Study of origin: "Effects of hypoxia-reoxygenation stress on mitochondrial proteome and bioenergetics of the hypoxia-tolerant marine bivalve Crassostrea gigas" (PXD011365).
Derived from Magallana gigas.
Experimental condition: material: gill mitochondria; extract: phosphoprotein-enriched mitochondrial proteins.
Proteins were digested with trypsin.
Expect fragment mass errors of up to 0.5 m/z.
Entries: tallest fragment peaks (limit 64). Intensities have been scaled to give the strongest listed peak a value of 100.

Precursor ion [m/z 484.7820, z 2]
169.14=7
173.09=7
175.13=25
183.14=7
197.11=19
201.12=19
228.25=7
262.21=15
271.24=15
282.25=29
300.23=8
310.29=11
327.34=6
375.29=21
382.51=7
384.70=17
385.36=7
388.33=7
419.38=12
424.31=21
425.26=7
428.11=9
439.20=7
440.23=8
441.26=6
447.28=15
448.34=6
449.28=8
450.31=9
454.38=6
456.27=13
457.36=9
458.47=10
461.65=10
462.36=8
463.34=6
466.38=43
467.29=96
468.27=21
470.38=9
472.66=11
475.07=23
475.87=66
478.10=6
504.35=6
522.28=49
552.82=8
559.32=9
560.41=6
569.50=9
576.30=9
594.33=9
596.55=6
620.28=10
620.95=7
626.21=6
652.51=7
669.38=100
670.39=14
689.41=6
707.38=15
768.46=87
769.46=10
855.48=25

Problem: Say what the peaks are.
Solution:
* 173.09 = a2+
* 175.13 = y1+
* 183.14 = b2-H2O+
* 201.12 = b2+
* 262.21 = y2+
* 282.25 = b3-H2O+
* 300.23 = b3+
* 375.29 = y3+
* 384.70 = y6++
* 447.28 = b4+
* 448.34 = b4+ M+1
* 475.87 = precursor-H2O++
* 504.35 = y4-H2O+
* 522.28 = y4+
* 576.30 = b5-H2O+
* 594.33 = b5+
* 669.38 = y5+
* 670.39 = y5+ M+1
* 689.41 = b6-H2O+
* 707.38 = b6+
* 768.46 = y6+
* 769.46 = y6+ M+1
* 855.48 = y7+

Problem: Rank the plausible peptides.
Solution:
* ISVFFLSR 99%